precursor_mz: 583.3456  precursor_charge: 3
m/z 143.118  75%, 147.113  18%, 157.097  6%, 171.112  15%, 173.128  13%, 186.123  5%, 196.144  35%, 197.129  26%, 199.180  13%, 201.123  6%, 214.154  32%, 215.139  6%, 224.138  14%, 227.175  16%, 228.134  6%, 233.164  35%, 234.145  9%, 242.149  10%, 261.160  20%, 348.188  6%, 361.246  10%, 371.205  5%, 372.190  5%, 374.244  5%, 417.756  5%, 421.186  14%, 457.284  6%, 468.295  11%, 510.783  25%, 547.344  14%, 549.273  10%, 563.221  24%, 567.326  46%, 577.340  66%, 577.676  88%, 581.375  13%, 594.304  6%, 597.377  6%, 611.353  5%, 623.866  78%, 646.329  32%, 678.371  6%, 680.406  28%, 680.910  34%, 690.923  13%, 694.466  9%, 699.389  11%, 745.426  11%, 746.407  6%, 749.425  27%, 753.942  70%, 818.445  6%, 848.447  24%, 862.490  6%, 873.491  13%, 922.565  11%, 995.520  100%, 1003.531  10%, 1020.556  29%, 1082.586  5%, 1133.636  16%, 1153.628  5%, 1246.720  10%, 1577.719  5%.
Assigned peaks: 147.113 is y1 +K, 234.145 is y2 +S, 348.188 is y3 +N, 745.426 is y6 +RLQ, 873.491 is y7 +Q, 1020.556 is y8 +F, 510.783 is y8++, 1133.636 is y9 +L, 567.326 is y9++, 1246.720 is y10 +L, 623.866 is y10++, 680.406 is y11++ +I, 753.942 is y12++ +F, 242.149 is b2 +QI, 1003.531 is y8-NH3, 224.138 is b2-H2O, 371.205 is b3-H2O, 372.190 is b3-NH3, 597.377 is b5-H2O, 749.425 is b12-NH3++, 214.154 is a2, 577.340 is parent-H2O+++, 577.676 is parent-NH3+++, 199.180 is internal IL-CO, 227.175 is internal IL, 233.164 is internal IF-CO, 261.160 is internal IF, 374.244 is internal IFI, 680.910 is y11++ 13C
Leading candidate: QIFILLFQRLQNSK 99%
Modified residues: none | Molecular formula: C82H134N22O20 | Protein: Exportin-2 (CSE1L, P55060) | Residues: 769-782 | Taxon: Homo sapiens | Neutral mass: 1747.015 Da | Order not shown by the fragments: Q1-I2, R9-Q11

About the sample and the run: The sample material stems from Homo sapiens. Experimental condition: strain: NB4; material: cells; medium: RPMI-1640; method: label-free nanoLC-MS/MS, Q Exactive, Top10 HCD. Enzymatic digestion was performed using trypsin. Fragment ions were generated by HCD.